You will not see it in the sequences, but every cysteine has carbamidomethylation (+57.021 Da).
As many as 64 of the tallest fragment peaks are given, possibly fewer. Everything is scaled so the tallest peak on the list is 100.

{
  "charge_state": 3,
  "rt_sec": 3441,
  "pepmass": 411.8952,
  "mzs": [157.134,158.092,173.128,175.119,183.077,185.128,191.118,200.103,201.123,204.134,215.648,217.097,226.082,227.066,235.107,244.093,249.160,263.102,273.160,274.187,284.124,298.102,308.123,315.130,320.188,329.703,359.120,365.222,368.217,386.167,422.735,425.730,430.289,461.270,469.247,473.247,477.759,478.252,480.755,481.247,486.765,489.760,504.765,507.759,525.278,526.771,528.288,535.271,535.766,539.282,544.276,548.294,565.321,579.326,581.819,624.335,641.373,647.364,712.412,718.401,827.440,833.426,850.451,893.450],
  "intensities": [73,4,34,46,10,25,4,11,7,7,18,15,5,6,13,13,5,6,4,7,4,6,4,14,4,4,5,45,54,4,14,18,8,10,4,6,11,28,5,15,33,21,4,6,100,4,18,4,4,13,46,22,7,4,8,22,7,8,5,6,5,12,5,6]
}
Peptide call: ALAQDAVSFRR, probability 0.99
Theoretical neutral mass: 1232.6626 Da; Precursor mass error: +1.0 ppm; Share of listed intensity explained: 51%; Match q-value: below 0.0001; Source protein: Phosphonate monoester hydrolase, putative (SPOA0390, Q5LKJ1); Protein positions: 35-45; Species: Ruegeria pomeroyi; Precursor neutral mass: 1232.664 Da
Peak annotations: a2+ 157.134; y1-NH3+ 158.092; y1+ 175.119; b2+ 185.128; AQ internal 200.103; SF-H2O internal 217.097; SF internal 235.107; QD internal 244.093; AQD internal 315.130; y6++ 368.217; AQDA internal 386.167; y7++ 425.730; y8-H2O++ 480.755; y8++ 489.760; y9++ 525.278; y4-NH3+ 548.294; y4+ 565.321; y10++ 581.819; y5-NH3+ 647.364; y6-NH3+ 718.401; y7-NH3+ 833.426; y7+ 850.451

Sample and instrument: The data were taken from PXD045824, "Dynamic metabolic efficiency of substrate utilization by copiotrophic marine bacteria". The study's record names Alteromonas macleodii and Ruegeria pomeroyi DSS-3. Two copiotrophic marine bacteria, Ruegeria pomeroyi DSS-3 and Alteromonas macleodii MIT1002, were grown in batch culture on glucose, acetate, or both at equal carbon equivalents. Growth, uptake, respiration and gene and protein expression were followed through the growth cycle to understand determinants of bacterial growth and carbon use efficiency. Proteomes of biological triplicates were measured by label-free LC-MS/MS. Sample conditions: strain: DSS-3; material: cells; medium: glucose + acetate. Digestion was done with trypsin. Spectra from Orbitrap Fusion.